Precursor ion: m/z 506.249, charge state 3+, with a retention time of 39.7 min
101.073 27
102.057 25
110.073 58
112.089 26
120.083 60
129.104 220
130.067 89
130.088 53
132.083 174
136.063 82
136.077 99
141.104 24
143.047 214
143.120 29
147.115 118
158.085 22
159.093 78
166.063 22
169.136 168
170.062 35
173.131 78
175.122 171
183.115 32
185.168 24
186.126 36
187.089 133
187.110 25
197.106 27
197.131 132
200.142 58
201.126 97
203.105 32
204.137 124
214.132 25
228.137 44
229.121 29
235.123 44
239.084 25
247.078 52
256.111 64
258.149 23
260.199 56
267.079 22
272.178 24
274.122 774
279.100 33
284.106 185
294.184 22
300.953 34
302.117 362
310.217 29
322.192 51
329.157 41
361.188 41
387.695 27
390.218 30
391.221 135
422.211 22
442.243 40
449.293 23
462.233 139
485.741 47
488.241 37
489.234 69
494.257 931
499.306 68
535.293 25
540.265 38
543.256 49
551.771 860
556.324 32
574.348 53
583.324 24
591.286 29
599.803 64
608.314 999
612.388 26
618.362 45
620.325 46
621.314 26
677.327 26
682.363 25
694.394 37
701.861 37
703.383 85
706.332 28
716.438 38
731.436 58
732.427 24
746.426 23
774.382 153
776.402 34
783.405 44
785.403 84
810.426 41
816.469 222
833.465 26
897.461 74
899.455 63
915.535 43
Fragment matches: 175.122 y1 +R, 540.265 y4 +AYM, 677.327 y5 +H, 774.382 y6 +P, 387.695 y6^2, 494.257 y8^2 +GR, 551.771 y9^2 +D, 608.314 y10^2 +I, 302.117 b2 +DW, 489.234 b8^2, 485.741 y8-NH3^2, 543.256 y9-NH3^2, 599.803 y10-NH3^2, 284.106 b2-H2O, 274.122 a2, 201.126 internal ID-CO, 214.132 internal GR, 229.121 internal ID, 235.123 internal PH, 442.243 internal IDGR, 110.073 Imm-H, 112.089 Imm-R-NH3, 136.077 Imm-Y, 159.093 Imm-W
Best match: DWIDGRPHAYMR 99%
PTMs: none; Molecular formula: C67H97N21O18S; Calculated mass: 1515.7041 Da; Cleavages seen: 7 of 11; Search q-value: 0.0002; Neutral mass: 1515.725 Da; Order not fixed by the main ion series: D1-W2, G5-R6, A9-M11

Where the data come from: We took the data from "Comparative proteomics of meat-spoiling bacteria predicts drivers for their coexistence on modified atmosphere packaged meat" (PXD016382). Experimental condition: material: bacterial cells; medium: meat simulation medium; time: exponential growth phase. Proteins were digested with trypsin. Recorded with HCD fragmentation (instrument: Q Exactive HF-X).